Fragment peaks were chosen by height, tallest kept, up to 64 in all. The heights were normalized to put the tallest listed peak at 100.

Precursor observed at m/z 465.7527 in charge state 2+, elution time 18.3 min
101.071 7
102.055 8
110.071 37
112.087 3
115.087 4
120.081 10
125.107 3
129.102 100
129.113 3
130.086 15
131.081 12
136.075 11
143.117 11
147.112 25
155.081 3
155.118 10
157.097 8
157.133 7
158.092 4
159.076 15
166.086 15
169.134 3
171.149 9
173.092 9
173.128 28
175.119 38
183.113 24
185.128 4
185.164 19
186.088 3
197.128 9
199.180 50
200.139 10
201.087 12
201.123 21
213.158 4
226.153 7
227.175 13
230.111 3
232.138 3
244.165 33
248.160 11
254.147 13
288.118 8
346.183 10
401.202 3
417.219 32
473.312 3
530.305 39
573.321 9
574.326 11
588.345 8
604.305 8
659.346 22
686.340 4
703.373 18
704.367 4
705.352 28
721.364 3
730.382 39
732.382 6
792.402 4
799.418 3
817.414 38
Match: LSAEIANGR
Certainty: 0.98
Theoretical neutral mass: 929.4930 Da | Intensity explained: 39%
Fragment matches:
m/z 175.119: y1
m/z 232.138: y2
m/z 346.183: y3
m/z 417.219: y4
m/z 530.305: y5
m/z 659.346: y6
m/z 730.382: y7
m/z 817.414: y8
m/z 201.123: b2
m/z 401.202: b4
m/z 158.092: y1-NH3
m/z 183.113: b2-H2O
m/z 254.147: b3-H2O
m/z 173.128: a2
m/z 244.165: a3
m/z 288.118: int. SAE
m/z 102.055: E immonium
m/z 112.087: R-NH3 immonium
m/z 129.113: R immonium

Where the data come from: Sampled organism(s): Prorocentrum donghaiense. Conditions of this sample: material: cells (field phytoplankton); setting: coastal sea, dinoflagellate bloom area; extract: tryptic peptides, high-pH reversed-phase fraction. Proteolysis was carried out with trypsin. Measured on Q Exactive HF (HCD).